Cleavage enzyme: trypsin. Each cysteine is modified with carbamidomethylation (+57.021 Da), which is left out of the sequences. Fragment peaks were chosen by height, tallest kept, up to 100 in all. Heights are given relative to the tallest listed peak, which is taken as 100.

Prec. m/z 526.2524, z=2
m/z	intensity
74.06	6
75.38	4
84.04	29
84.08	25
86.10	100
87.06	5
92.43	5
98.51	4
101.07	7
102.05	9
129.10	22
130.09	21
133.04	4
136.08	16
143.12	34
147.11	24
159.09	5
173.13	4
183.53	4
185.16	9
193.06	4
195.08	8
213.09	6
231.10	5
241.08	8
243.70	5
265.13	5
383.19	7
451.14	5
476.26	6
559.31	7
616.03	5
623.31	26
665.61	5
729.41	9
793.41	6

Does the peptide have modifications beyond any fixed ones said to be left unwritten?
Yes, specifically oxidation on M5.

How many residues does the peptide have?
Number of residues: 9.

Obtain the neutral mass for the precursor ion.
1050.490 Da [(m/z − 1.00728) × 2].

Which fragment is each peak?
147.11: y1
476.26: y4
623.31: y5
793.41: y7
129.10: y1-H2O
130.09: y1-NH3
559.31: y5-CH4SO
729.41: y7-CH4SO
241.08: b2-H2O
102.05: a1
231.10: a2
74.06: Imm-T
84.04: Imm-E-H2O
84.08: Imm-K-NH3
86.10: Imm-L/I

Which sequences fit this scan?
EEGIM(ox)DTIK, probability 0.99

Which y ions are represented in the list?
y1, y4, y5 and y7.

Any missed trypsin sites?
No missed cleavages.

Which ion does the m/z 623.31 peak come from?
What appears at m/z 623.31 is y5, namely the last 5 residues (MDTIK), charge 1+.

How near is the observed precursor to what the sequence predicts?
Taking 526.2524 as the calculated m/z, the error equals -0.1 ppm.